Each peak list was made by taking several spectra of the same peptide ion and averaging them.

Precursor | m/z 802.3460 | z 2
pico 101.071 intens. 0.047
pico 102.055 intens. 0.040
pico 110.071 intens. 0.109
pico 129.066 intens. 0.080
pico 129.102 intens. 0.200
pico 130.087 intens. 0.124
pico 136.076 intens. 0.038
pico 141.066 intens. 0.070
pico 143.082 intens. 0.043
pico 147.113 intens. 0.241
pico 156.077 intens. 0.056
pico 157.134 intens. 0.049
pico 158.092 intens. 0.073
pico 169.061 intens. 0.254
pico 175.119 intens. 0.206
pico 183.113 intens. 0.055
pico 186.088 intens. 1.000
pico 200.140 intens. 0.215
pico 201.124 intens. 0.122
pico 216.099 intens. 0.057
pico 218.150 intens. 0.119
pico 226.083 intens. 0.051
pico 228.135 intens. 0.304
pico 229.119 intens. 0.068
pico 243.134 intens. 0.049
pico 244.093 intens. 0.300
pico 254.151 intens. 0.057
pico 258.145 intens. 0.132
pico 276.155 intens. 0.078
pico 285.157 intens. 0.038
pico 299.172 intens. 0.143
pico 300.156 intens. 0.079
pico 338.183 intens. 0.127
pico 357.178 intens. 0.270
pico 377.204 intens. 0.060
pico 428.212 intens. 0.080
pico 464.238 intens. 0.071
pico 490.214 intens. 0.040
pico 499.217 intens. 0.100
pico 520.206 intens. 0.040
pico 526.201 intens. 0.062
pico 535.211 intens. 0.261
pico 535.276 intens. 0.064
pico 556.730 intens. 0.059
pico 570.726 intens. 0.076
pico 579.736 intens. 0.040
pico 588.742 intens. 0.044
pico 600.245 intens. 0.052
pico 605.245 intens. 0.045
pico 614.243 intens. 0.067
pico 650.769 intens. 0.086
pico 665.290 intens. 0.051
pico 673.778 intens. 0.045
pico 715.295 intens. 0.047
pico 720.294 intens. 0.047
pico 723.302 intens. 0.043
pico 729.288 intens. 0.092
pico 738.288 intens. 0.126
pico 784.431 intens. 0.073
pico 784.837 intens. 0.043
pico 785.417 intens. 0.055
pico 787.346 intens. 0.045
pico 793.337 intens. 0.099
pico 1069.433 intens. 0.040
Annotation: imm. Q (101.07) | imm. E (102.06) | y1-18 (129.10) | y1-17 (130.09) | y1 (147.11) | a2 (158.09) | b2-17 (169.06) | b2 (186.09) | int. GAV (228.14) | y2-18 (258.15) | y2 (276.16) | b3 (299.17) | y3 (377.20) | y4 (464.24) | y5 (535.28) | p-18^2 (793.34) | b11 (1069.43)
Assignment: GQIEGAVSSSDASTEK + a potassium ion in place of a proton (+37.956 Da) (site open)
Posterior probability: 0.90
From protein: Ribose-5-phosphate isomerase A (rpiA, P0A7Z0)

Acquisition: The biological material was derived from Escherichia coli. The method of fragmentation was HCD.